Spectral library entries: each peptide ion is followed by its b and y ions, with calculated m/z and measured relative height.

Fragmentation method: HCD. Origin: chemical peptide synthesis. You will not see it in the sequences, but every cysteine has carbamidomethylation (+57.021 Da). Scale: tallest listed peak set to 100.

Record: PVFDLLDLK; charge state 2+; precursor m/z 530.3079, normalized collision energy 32
147.113,21 y(1)
197.128,44 b(2)
260.197,38 y(2)
344.197,5 b(3)
375.224,11 y(3)
459.224,11 b(4)
488.308,6 y(4)
572.308,6 b(5)
601.392,15 y(5)
685.392,4 b(6)
716.419,15 y(6)
800.419,12 b(7)
863.487,100 y(7)
962.556,29 y(8)

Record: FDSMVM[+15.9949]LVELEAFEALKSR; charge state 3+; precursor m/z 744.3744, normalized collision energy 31
175.119,15 y(1)
262.151,27 y(2)
263.103,91 b(2)
350.135,100 b(3)
390.246,39 y(3)
425.743,6 y(7)^2
461.261,17 y(8)^2
481.175,4 b(4)
503.330,29 y(4)
525.783,12 y(9)^2
574.367,54 y(5)
582.325,16 y(10)^2
646.846,29 y(11)^2
696.380,42 y(12)^2
703.410,62 y(6)
752.922,42 y(13)^2
826.440,57 y(14)^2
850.478,80 y(7)
875.974,39 y(15)^2
921.515,98 y(8)
985.010,13 y(17)^2
985.486,20 b(17)^2
1042.524,12 y(18)^2
1050.558,87 y(9)
1163.642,58 y(10)
1292.684,84 y(11)
1391.753,27 y(12)
1504.837,14 y(13)

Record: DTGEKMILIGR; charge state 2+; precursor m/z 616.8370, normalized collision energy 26
175.119,9 y(1)
217.082,7 b(2)
232.140,16 y(2)
274.103,4 b(3)
345.224,8 y(3)
403.146,12 b(4)
415.768,9 y(7)^2
458.309,19 y(4)
480.289,2 y(8)^2
508.800,33 y(9)^2
559.324,100 y(10)^2
571.393,22 y(5)
662.281,8 b(6)
702.433,39 y(6)
775.365,7 b(7)
830.528,23 y(7)
888.450,6 b(8)
959.571,4 y(8)
1001.534,10 b(9)
1016.592,10 y(9)

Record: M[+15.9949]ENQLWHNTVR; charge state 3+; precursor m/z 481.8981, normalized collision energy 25
175.119,9 y(1)
274.187,4 y(2)
277.085,16 b(2)
313.672,49 y(5)^2
375.235,9 y(3)
391.128,4 b(3)
406.712,72 y(6)^2
463.254,43 y(7)^2
478.208,6 b(7)^2
489.278,43 y(4)
519.187,7 b(4)
527.283,19 y(8)^2
584.305,100 y(9)^2
626.337,34 y(5)
632.271,6 b(5)
648.826,34 y(10)^2
812.416,15 y(6)
925.500,4 y(7)

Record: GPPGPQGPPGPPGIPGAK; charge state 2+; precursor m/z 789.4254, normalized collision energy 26
147.113,4 y(1)
155.081,16 b(2)
218.150,2 y(2)
252.134,4 b(3)
275.171,2 y(3)
309.156,7 b(4)
372.224,100 y(4)
406.208,2 b(5)
534.267,15 b(6)
591.289,21 b(7)
635.351,20 y(14)^2
639.382,4 y(7)
688.341,3 b(8)
712.388,46 y(16)^2
736.435,8 y(8)
760.915,17 y(17)^2
785.394,2 b(9)
793.457,4 y(9)
842.416,6 b(10)
890.509,7 y(10)
939.468,2 b(11)
987.562,29 y(11)
1044.584,19 y(12)
1093.542,4 b(13)
1206.627,59 b(14)
1269.695,7 y(14)
1326.716,8 y(15)
1360.701,2 b(16)
1423.769,28 y(16)
1431.738,4 b(17)

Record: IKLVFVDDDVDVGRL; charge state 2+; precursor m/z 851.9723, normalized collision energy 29
242.186,39 b(2)
288.203,1 y(2)
345.224,7 y(3)
355.270,28 b(3)
444.293,30 y(4)
454.339,17 b(4)
559.320,7 y(5)
601.407,11 b(5)
625.307,2 y(11)^2
658.388,14 y(6)
700.476,10 b(6)
773.415,13 y(7)
786.425,5 b(14)^2
795.430,28 y(14)^2
815.503,4 b(7)
888.442,17 y(8)
930.529,2 b(8)
1003.469,41 y(9)
1045.556,3 b(9)
1102.537,45 y(10)
1144.625,2 b(10)
1249.606,100 y(11)
1259.652,7 b(11)
1348.674,52 y(12)
1358.720,2 b(12)
1461.758,57 y(13)